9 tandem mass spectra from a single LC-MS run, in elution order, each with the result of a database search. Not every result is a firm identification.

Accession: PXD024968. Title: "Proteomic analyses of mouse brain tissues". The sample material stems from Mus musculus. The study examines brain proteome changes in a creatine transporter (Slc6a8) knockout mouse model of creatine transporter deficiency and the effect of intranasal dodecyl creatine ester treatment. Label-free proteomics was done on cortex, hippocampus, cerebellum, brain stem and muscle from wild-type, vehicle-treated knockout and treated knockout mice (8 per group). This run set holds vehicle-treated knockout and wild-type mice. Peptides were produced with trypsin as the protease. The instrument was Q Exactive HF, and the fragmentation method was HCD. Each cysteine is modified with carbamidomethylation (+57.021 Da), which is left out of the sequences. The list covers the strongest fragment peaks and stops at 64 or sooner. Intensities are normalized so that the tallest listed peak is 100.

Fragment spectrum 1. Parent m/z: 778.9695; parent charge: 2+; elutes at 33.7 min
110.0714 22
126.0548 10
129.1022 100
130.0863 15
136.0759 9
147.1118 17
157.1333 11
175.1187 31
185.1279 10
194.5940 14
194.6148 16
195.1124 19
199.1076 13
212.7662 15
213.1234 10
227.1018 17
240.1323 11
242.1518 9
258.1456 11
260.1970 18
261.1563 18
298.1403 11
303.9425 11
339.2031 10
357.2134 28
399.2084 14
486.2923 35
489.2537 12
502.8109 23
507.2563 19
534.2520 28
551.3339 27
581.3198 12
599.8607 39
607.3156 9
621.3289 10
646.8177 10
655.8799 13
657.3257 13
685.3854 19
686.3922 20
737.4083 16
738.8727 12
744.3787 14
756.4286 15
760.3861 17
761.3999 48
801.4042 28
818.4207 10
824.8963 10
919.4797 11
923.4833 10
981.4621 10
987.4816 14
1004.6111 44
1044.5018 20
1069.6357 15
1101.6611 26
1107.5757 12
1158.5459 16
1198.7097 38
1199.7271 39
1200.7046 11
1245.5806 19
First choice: KVEPPPPPKVPEIK via the M+2 peak
Confidence: high, 85%
Modified residues: none; Explained intensity: 37%; Neutral mass: 1555.924 Da (M+2 peak)
Peak labels:
129.1022 → y1-H2O
130.0863 → y1-NH3
147.1118 → y1
260.1970 → y2
339.2031 → b3-H2O
357.2134 → b3
486.2923 → y4
502.8109 → y9(2+)
551.3339 → y10(2+)
599.8607 → y11(2+)
655.8799 → y12-NH3(2+)
1004.6111 → y9
1069.6357 → b10
1101.6611 → y10
1198.7097 → y11

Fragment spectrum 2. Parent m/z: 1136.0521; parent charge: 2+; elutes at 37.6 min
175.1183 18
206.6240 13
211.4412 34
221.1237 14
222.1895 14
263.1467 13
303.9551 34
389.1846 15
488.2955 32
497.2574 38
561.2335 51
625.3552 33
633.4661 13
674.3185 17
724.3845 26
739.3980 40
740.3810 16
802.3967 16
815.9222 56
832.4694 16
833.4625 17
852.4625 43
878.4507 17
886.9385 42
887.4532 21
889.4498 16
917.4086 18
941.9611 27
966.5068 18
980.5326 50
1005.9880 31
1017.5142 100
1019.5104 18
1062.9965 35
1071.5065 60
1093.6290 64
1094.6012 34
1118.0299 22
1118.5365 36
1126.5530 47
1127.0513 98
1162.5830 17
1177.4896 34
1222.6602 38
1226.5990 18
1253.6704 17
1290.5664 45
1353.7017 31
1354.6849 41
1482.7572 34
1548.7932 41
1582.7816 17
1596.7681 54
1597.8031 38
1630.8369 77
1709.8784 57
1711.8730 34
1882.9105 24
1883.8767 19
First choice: unassigned
Neutral mass: 2270.090 Da

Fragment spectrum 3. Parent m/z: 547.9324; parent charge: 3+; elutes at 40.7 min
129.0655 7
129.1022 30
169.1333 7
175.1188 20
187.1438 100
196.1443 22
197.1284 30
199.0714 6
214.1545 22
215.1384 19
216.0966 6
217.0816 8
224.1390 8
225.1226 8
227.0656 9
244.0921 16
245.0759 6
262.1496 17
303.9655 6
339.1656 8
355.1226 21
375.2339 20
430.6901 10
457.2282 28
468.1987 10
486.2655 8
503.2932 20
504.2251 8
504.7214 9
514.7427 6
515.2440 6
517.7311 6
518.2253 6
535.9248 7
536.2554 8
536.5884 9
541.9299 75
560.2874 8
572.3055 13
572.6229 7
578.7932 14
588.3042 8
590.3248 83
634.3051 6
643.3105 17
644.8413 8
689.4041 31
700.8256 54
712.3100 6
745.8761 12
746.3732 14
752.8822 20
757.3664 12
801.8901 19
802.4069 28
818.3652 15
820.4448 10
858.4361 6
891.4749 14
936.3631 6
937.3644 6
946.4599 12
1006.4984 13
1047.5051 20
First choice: QLDEKDAMVSQLSR with a sodium ion in place of a proton (+21.982 Da); the site is not settled
Confidence: high, 90%
Neutral mass: 1640.775 Da
Peak labels:
175.1188 → y1
214.1545 → a2
216.0966 → internal SQ
217.0816 → internal DE-CO
224.1390 → b2-H2O
225.1226 → b2-NH3
227.0656 → internal DE-H2O
245.0759 → internal DE
262.1496 → y2
339.1656 → b3-H2O
375.2339 → y3
468.1987 → b8-H2O(2+)
486.2655 → y4-NH3
503.2932 → y4
514.7427 → y9(2+)
515.2440 → y9(2+) M+1
517.7311 → b9-H2O(2+)
518.2253 → b9-NH3(2+)
541.9299 → parent-H2O(3+)
578.7932 → y10(2+)
590.3248 → y5
634.3051 → y11-H2O(2+)
643.3105 → y11(2+)
700.8256 → y12(2+)
757.3664 → y13(2+)
820.4448 → y7
891.4749 → y8
936.3631 → b8-NH3
937.3644 → b8-NH3 M+1

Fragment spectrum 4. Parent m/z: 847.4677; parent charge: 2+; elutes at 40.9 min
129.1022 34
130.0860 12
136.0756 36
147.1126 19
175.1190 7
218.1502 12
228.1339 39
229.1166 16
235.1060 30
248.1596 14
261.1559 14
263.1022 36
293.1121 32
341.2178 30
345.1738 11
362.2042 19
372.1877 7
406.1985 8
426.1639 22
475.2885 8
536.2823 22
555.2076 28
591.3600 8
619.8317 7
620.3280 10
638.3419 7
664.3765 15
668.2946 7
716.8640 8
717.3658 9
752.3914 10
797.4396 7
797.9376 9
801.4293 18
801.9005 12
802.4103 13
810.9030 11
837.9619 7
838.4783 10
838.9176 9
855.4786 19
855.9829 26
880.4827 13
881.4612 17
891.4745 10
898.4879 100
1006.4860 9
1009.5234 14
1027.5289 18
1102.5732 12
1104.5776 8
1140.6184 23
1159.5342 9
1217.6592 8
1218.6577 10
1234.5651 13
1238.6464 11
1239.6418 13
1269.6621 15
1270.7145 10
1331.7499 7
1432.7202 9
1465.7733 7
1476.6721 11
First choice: LNLLHSQNTGLLNQK via the M+1 peak
Confidence: moderate, 70%
Neutral mass: 1692.921 Da (M+1 peak)
Peak labels:
129.1022 → y1-H2O
130.0860 → y1-NH3
147.1126 → y1
228.1339 → b2
341.2178 → b3
372.1877 → y3-NH3
591.3600 → b5
620.3280 → y11(2+)
837.9619 → parent-H2O(2+)
1102.5732 → y10
1239.6418 → y11

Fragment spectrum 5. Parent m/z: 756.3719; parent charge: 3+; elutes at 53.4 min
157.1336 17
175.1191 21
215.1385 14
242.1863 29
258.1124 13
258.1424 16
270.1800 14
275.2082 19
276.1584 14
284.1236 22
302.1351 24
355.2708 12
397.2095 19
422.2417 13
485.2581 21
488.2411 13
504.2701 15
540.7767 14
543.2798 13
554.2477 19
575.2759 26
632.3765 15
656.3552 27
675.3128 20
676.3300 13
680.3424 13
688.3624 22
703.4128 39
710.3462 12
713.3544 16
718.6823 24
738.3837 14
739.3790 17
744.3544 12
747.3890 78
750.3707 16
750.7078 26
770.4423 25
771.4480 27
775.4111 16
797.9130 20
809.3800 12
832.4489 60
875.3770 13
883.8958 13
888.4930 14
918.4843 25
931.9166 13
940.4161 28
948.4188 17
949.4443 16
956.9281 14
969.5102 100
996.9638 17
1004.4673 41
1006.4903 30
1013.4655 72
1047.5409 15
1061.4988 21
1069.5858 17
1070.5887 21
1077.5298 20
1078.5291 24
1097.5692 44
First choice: IKLEQQVDDLEGSLEQEKK plus a calcium ion in place of two protons (+37.947 Da), site not determined
Confidence: very low, 35%
Neutral mass: 2266.094 Da
Peak labels:
242.1863 → b2
258.1424 → y4-NH3(2+)
275.2082 → y2
355.2708 → b3
554.2477 → b9(2+)
675.3128 → b11(2+)
718.6823 → y18(3+)
750.3707 → parent-H2O(3+)
750.7078 → parent-NH3(3+)
883.8958 → y15-NH3(2+)
918.4843 → y8
948.4188 → y16-NH3(2+)
956.9281 → y16(2+)
996.9638 → b17(2+)
1004.4673 → y17-H2O(2+)
1013.4655 → y17(2+)
1047.5409 → y9
1077.5298 → y18(2+)

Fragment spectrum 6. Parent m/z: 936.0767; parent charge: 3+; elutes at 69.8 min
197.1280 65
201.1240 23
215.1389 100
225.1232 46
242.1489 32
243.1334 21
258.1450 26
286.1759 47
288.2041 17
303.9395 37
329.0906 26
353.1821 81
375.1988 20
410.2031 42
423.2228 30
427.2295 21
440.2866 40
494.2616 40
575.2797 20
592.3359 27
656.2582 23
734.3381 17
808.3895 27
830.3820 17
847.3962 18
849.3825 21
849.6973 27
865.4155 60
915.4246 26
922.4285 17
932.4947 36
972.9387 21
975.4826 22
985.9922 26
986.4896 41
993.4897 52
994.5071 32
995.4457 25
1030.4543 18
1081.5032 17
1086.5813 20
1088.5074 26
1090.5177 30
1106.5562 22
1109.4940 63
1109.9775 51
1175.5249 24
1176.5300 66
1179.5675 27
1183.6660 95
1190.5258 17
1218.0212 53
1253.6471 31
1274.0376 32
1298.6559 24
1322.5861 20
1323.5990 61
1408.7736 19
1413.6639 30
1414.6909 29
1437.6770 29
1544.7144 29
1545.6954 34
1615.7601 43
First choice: ELQGCGTDDDVAMCFIKNQEAFEK via the M+1 peak
Confidence: very high, 99%
Modified residues: only the fixed ones; Explained intensity: 43%; Neutral mass: 2805.208 Da (M+1 peak)
Peak labels:
215.1389 → a2
225.1232 → b2-H2O
242.1489 → internal LQ
243.1334 → b2
258.1450 → y2-H2O
353.1821 → b3-H2O
410.2031 → b4-H2O
423.2228 → y3
494.2616 → y4
734.3381 → y6-NH3
808.3895 → y13(2+)
847.3962 → y7-H2O
865.4155 → y7
915.4246 → y15(2+)
972.9387 → y16(2+)
975.4826 → y8-H2O
993.4897 → y8
1030.4543 → y17(2+)
1109.4940 → y19(2+)
1218.0212 → y21(2+)
1253.6471 → y10
1413.6639 → y11
1544.7144 → y12
1615.7601 → y13

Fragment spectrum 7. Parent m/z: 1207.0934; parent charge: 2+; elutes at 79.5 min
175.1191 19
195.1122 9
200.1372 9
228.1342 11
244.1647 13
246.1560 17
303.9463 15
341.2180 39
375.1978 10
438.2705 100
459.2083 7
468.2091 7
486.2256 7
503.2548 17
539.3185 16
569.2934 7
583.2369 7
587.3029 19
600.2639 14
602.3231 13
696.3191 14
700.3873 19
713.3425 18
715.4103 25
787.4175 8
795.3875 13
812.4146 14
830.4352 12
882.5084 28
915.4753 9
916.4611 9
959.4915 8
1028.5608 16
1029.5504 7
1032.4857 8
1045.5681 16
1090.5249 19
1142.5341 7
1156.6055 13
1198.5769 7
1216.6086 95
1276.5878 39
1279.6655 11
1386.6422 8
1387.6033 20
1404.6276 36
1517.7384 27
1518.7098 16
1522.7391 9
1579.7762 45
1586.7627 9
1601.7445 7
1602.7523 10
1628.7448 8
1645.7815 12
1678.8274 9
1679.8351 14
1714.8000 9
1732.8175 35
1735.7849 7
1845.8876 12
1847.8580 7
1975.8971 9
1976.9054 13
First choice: NIDGEALVGNESFYPVFTPPPK with a sodium ion in place of a proton (+21.982 Da) (unlocalised)
Confidence: high, 90%
Neutral mass: 2412.172 Da
Peak labels:
200.1372 → a2
228.1342 → b2
244.1647 → y2
341.2180 → y3
438.2705 → y4
539.3185 → y5
583.2369 → b6-NH3
600.2639 → b6
696.3191 → b7-NH3
713.3425 → b7
795.3875 → b8-NH3
812.4146 → b8
882.5084 → y8
1045.5681 → y9
1198.5769 → parent-NH3(2+)
1279.6655 → y11
1601.7445 → y14
1602.7523 → y14 M+1
1975.8971 → b18
1976.9054 → b18 M+1

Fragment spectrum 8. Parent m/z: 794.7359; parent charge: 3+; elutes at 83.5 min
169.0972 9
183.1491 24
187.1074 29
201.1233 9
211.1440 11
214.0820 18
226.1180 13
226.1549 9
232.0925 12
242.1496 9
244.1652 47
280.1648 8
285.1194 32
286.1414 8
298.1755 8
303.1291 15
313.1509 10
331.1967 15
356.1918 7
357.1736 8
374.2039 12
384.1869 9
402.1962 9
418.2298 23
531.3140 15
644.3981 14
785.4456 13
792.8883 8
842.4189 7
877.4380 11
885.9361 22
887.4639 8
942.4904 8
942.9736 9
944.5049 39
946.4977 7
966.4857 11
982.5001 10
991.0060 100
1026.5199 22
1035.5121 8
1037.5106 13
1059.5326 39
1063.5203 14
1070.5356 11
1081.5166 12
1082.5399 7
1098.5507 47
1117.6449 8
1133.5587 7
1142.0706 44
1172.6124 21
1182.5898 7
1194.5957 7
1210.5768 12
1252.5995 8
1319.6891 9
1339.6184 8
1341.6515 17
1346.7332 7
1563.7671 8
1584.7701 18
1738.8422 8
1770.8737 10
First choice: unassigned
Neutral mass: 2381.186 Da

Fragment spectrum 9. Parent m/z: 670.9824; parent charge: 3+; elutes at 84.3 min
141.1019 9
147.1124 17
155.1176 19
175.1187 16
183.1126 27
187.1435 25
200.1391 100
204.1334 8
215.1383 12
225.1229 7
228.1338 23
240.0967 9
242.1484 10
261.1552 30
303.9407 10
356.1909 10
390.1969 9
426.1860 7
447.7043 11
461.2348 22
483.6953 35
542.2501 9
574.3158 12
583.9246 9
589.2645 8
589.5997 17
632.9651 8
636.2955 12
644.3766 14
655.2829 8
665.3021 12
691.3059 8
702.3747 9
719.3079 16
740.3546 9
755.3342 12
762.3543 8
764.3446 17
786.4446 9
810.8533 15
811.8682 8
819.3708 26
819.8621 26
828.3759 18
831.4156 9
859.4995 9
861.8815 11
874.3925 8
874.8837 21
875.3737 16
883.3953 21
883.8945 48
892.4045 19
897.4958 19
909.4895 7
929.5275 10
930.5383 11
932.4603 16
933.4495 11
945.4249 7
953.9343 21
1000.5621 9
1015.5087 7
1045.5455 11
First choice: NLQQEISDLTEQIAEGGK with a potassium ion in place of a proton (+37.956 Da) (unlocalised)
Confidence: high, 90%
Neutral mass: 2009.925 Da
Peak labels:
147.1124 → y1
187.1435 → internal LT-CO
200.1391 → a2
204.1334 → y2
215.1383 → internal LT
228.1338 → b2
242.1484 → internal LQ
261.1552 → y3
356.1909 → b3
390.1969 → y4
461.2348 → y5
574.3158 → y6
632.9651 → y17(3+)
665.3021 → parent-NH3(3+)
702.3747 → y7
755.3342 → y14-H2O(2+)
819.3708 → y15-H2O(2+)
819.8621 → y15-NH3(2+)
828.3759 → y15(2+)
831.4156 → y8
883.3953 → y16-H2O(2+)
883.8945 → y16-NH3(2+)
892.4045 → y16(2+)
932.4603 → y9
1045.5455 → y10